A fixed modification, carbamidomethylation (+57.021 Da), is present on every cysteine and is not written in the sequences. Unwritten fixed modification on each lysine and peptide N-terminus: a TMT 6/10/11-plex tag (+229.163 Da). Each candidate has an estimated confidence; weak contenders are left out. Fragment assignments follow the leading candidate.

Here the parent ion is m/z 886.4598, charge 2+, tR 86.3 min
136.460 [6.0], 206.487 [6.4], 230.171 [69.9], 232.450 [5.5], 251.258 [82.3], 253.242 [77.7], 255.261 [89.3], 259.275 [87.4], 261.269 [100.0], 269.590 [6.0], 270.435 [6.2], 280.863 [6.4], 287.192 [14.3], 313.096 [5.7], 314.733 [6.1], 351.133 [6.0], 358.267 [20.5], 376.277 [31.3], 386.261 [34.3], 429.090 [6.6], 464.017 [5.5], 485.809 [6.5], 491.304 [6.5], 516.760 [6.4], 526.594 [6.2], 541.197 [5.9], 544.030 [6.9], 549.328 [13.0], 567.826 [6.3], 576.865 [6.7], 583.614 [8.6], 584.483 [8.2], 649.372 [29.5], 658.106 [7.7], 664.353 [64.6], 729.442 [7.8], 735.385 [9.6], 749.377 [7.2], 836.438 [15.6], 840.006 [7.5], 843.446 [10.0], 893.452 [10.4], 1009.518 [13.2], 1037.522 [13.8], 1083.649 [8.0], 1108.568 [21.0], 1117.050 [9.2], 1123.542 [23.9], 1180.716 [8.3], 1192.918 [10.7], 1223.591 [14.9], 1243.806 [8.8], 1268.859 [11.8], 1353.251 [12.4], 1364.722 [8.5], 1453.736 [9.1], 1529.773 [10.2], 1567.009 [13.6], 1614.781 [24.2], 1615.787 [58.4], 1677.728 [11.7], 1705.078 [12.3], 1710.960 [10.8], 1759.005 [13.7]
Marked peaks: 230.171: whole tag, 287.192: b1, 358.267: a2, 376.277: y1, 386.261: b2, 491.304: y2, 549.328: b3, 649.372: y4, 664.353: b4, 735.385: b5, 836.438: b6, 1037.522: y8, 1108.568: y9, 1123.542: b9, 1223.591: y10
Match: GVYDATTADSADK
Probability: 99%
Could also be: -
Calculated mass: 1770.9042 Da | Bonds covered: 9 of 12 | From protein: Kinesin-like protein 6 (MGAL_10B076304, A0A8B6FW02) | Residues: 912-924 | Observed mass: 1770.905 Da | Residues whose order the peaks leave open: T7-D9, S10-A11

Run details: The material is from Mytilus galloprovincialis. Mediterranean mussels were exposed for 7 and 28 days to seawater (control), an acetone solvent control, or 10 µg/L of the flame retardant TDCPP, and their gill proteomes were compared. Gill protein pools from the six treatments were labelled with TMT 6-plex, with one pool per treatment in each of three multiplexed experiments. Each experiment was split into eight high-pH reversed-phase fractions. Experimental condition: run type: fraction series; material: gills; mixed conditions: control, solvent control (acetone) and TDCPP 10 µg/L at 7 and 28 days; extract: high pH reversed-phase peptide fraction; fraction: fraction 2. Cleaved with trypsin. Acquisition was done on LTQ Orbitrap Elite.